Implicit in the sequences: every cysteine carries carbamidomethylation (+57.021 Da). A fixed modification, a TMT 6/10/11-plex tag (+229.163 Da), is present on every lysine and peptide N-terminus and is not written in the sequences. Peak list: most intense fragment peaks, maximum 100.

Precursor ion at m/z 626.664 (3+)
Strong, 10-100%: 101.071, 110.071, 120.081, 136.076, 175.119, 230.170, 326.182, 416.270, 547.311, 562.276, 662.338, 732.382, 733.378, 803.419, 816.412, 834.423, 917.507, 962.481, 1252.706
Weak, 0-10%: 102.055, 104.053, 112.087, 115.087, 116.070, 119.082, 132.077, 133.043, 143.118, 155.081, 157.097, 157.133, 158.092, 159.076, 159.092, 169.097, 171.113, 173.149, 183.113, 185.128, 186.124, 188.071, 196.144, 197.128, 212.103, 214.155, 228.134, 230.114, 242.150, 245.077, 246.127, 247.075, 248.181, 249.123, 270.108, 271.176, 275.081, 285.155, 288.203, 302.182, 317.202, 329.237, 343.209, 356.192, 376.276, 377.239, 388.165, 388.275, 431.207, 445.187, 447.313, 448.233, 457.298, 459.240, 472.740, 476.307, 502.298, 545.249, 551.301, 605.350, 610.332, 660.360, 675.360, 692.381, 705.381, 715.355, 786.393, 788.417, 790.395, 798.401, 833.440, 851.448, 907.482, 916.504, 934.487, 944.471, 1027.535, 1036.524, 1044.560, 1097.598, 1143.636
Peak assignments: 101.07: immonium Q; 104.05: immonium M; 112.09: immonium R-NH3; 133.04: immonium C(cam); 143.12: GL-CO internal; 157.13: IA-CO internal; 158.09: y1-NH3; 171.11: GL internal; 175.12: y1; 185.13: IA internal; 212.10: TQ-H2O internal; 214.16: QI-CO internal; 228.13: LN internal; 230.11: TQ internal; 230.17: intact tag; 242.15: QI internal; 247.08: MD internal; 271.18: y2-NH3; 275.08: NC internal; 285.16: GLN internal; 288.20: y2; 317.20: b1; 356.19: AGLN internal; 388.17: LNC internal; 388.28: a2; 416.27: b2; 431.21: y3-NH3; 445.19: GLNC internal; 448.23: y3; 545.25: y4-NH3; 547.31: b3; 562.28: y4; 662.34: b4; 675.36: y5; 705.38: a5; 732.38: y6; 733.38: b5; 786.39: y7-NH3; 803.42: y7; 816.41: b6-H2O; 834.42: b6; 916.50: y8; 934.49: a7; 944.47: b7-H2O; 962.48: b7; 1027.54: y9-NH3; 1044.56: y9
Suggested sequence: SVMDATQIAGLNCLR (99%)
Modified residues: only the fixed ones
Elemental formula: C75[13C]4H137N22[15N]O25S2
Explained intensity: 65%
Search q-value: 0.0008
Organism: Homo sapiens
Order not fixed by the main ion series: none

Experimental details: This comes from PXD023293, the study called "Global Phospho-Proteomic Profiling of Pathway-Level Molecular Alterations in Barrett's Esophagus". Origin (species): Homo sapiens. Experimental condition: material: esophageal biopsy; multiplexed: Barrett's esophagus, paired adjacent normal and non-Barrett's control biopsies. Proteolysis: trypsin. Instrument: Q Exactive HF-X. Multiply charged fragments may be listed at their singly charged m/z, since the data were charge-deconvoluted.